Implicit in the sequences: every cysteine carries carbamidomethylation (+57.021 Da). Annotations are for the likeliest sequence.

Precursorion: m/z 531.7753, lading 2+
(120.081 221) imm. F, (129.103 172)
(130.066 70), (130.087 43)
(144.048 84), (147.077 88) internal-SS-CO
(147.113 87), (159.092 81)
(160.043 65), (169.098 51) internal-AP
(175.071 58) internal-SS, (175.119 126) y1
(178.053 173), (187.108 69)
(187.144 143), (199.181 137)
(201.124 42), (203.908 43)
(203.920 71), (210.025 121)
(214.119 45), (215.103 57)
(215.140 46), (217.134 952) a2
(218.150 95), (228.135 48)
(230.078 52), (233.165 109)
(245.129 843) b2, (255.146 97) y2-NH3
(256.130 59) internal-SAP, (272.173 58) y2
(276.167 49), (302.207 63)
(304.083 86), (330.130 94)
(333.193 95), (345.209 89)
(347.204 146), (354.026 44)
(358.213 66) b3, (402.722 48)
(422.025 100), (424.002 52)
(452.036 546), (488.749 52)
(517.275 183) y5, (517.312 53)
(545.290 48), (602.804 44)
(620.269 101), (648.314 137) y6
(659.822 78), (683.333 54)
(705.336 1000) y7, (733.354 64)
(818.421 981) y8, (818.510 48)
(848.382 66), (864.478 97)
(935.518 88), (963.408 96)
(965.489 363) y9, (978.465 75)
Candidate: PFIGMSSAPR
Confidence in the match: 99%
PTMs: none
Calculated monoisotopic mass: 1061.5328 Da
Explained intensity: 56%
Bonds covered: 7 of 9
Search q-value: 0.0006
Protein: Chromodomain-helicase-DNA-binding protein 7 (CHD7, Q9P2D1)
Location: 460-469
Protein's organism: Homo sapiens
Measured neutral mass: 1061.536 Da

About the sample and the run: organism=Homo sapiens. Sample conditions: strain: NB4; material: cells; extract: neutravidin pulldown of biotinylated proteins; method: BioID, label-free DDA, Q Exactive HF-X. Cleaved with trypsin. Fragmented using HCD.